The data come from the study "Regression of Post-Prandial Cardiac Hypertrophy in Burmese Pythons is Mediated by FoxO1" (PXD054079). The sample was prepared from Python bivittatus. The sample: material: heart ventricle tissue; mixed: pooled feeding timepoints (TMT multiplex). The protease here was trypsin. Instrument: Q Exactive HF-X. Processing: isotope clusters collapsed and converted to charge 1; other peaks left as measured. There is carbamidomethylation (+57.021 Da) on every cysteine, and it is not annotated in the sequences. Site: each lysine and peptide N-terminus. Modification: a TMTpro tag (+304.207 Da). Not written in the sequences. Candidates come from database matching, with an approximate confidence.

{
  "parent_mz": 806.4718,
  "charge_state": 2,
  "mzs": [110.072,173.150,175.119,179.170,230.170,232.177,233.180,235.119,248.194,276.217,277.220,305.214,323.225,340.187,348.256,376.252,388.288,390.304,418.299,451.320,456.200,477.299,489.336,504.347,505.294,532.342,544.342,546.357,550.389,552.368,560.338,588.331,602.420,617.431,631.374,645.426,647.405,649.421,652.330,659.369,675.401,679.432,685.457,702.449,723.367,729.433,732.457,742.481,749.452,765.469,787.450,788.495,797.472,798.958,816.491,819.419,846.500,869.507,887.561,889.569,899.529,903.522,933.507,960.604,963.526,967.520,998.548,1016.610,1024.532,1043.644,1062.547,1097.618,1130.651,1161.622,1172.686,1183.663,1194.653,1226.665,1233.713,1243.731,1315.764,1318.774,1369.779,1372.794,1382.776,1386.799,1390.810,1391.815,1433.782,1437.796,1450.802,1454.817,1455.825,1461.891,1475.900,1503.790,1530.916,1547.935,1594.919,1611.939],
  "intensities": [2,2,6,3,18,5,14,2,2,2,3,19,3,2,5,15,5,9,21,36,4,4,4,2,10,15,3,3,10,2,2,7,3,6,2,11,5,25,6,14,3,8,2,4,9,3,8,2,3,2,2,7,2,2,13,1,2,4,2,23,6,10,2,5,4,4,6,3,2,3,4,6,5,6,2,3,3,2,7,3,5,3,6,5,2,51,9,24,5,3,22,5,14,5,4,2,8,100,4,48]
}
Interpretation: LNIGNM[+15.9949]PTK
Estimated confidence: confident, 99%
Lower-ranked matches: none close
Mods: oxidation on M6
Calculated mass: 1610.9311 Da
Mass error: -1.3 ppm
Matched intensity: 33%
Bonds covered: 8 of 8
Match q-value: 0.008
Protein: Adaptin ear-binding coat-associated protein 1 (NECAP1, A0A9F5J961)
Location: 137-145
Order not fixed by the main ion series: none
Fragment matches:
* 451.320 = y1 +K
* 552.368 = y2 +T
* 649.421 = y3 +P
* 967.520 = y6 +GNM[+15.9949]
* 1194.653 = y8 +NI
* 418.299 = b1 +L
* 532.342 = b2 +N
* 645.426 = b3 +I
* 702.449 = b4 +G
* 816.491 = b5 +N
* 963.526 = b6 +M[+15.9949]
* 1161.622 = b8 +PT
* 732.457 = y4-CH4SO
* 846.500 = y5-CH4SO
* 903.522 = y6-CH4SO
* 1016.610 = y7-CH4SO
* 1130.651 = y8-CH4SO
* 899.529 = b6-CH4SO
* 390.304 = a1
* 504.347 = a2
* 617.431 = a3
* 788.495 = a5
* 797.472 = precursor-H2O++
* 1611.939 = precursor
* 305.214 = tag ion